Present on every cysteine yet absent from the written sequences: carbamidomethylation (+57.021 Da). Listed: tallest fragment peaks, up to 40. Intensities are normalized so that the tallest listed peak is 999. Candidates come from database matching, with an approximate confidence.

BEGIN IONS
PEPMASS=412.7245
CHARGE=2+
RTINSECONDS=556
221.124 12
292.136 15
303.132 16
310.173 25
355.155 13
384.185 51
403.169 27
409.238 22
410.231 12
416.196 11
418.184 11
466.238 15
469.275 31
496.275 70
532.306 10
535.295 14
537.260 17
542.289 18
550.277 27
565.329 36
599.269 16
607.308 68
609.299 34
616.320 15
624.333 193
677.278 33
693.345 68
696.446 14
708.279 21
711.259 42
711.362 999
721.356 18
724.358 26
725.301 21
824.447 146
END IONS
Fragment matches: 310.173 y2+, 409.238 y3+, 496.275 y4+, 624.333 y5+, 711.362 y6+, 607.308 y5-NH3+, 693.345 y6-H2O+, 824.447 prec+
Best hit: ISQSVYK
Match probability: 0.99
Alternative assignments: none found
Chemical formula: C37H61N9O12; Precursor mass error: -11.5 ppm; Explained intensity: 73%; Bond coverage: 5 of 6; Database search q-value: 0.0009; Source protein: Isocitrate dehydrogenase [NAD] subunit 1, mitochondrial (PDIGIT_LOCUS15233, A0A9W4UTF7); Position in protein: 345-351; Taxon: Periconia digitata; Observed mass: 823.434 Da

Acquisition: The sample is from Periconia digitata. The proteins had been digested by trypsin. Instrument = timsTOF Pro.